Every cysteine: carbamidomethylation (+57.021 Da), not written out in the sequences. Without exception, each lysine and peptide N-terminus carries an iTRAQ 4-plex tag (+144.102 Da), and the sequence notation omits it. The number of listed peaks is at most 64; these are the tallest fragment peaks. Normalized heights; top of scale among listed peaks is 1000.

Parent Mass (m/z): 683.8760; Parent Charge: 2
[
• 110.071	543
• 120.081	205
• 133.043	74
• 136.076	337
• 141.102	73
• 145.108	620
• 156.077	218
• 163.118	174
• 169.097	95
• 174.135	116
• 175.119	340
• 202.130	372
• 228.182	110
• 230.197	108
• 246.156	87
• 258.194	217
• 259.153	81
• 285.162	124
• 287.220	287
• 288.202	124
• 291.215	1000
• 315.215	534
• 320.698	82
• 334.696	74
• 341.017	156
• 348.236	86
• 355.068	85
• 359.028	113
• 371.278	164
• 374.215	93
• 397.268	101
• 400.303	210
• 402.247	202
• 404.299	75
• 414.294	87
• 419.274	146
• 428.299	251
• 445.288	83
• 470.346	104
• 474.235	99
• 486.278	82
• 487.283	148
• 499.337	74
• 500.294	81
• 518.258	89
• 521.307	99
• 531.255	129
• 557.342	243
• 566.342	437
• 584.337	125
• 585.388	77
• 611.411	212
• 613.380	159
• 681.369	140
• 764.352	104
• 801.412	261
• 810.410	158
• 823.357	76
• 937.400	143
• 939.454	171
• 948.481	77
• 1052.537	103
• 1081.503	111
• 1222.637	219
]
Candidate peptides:
1. GLLEEDFQK	0.99
Formula: C56[13C]6H99N13[15N]2O19; Precursor mass error: -0.7 ppm; Share of listed intensity explained: 49%; Bond coverage: 8 of 8; Residues whose order the peaks leave open: none
Fragment assignments: 120.081 [immonium F], 145.108 [tag ion], 174.135 [a1+], 202.130 [b1+], 287.220 [a2+], 291.215 [y1+], 315.215 [b2+], 400.303 [a3+], 402.247 [y2-NH3+], 419.274 [y2+], 428.299 [b3+], 518.258 [y7-NH3++], 557.342 [b4+], 566.342 [y3+], 681.369 [y4+], 801.412 [b6+], 810.410 [y5+], 939.454 [y6+], 948.481 [b7+], 1052.537 [y7+]

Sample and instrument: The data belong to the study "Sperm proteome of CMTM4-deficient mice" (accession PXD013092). This sample is of Mus musculus origin. The sample: material: sperm; itraq mix: Cmtm4 knockout and wild type. Proteins were digested with trypsin. MS/MS acquired on Q Exactive.